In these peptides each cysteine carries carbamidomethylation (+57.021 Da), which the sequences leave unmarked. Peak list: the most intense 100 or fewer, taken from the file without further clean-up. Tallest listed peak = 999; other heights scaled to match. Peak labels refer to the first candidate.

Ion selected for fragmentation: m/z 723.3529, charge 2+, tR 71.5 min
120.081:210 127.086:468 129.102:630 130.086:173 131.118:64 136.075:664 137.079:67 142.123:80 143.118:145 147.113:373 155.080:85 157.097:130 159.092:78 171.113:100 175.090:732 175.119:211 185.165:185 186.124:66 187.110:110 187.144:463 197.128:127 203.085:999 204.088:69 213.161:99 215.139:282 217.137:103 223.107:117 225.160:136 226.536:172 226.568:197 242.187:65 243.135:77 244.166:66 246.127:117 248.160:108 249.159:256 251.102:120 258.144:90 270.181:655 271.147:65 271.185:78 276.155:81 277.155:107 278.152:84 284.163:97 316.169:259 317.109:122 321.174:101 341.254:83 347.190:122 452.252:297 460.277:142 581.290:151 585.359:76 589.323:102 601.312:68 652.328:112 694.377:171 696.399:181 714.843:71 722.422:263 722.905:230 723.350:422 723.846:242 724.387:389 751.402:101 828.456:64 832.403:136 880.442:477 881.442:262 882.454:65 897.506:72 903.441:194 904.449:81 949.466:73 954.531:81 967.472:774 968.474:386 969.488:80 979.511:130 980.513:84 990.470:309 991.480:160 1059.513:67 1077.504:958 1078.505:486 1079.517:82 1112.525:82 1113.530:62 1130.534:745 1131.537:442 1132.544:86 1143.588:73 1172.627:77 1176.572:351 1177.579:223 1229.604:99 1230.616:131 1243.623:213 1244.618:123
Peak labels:
147.113 y1 +K
248.160 y2 +T
452.252 y4 +GF
581.290 y5 +E
694.377 y6 +L
880.442 y8 +GE
967.472 y9 +S
1130.534 y10 +Y
1243.623 y11 +I
203.085 b2 +AM
316.169 b3 +I
129.102 y1-H2O
130.086 y1-NH3
949.466 y9-H2O
1112.525 y10-H2O
175.090 a2
714.843 prec-NH3(2+)
723.350 prec(2+)
120.081 imm. F
136.075 imm. Y
137.079 imm. Y+i
204.088 b2+i
723.846 prec(2+)+i
881.442 y8+i
968.474 y9+i
1113.530 y10-H2O+i
1131.537 y10+i
1132.544 y10+2i
1244.618 y11+i
Peptide: AMIYSGELEGFTK
Confidence: 99%
Mods: none
Precursor error: +0.3 ppm
Share of listed intensity explained: 45%
Backbone bonds with an ion: 9 of 12
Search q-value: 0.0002
Source protein: Reverse gyrase (rgy, H9UDK4)
Position in protein: 952-964
Measured neutral mass: 1444.691 Da
Order taken from the database: A1-M2, G6-E7, G10-F11

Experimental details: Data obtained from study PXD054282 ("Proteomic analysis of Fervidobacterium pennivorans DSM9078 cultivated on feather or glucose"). The specimen is from Fervidobacterium pennivorans DSM 9078. The sample: strain: DSM 9078; genome: CP003260. The peptides come from proteins digested with trypsin. Tandem mass spectra were obtained on Orbitrap Exploris 480.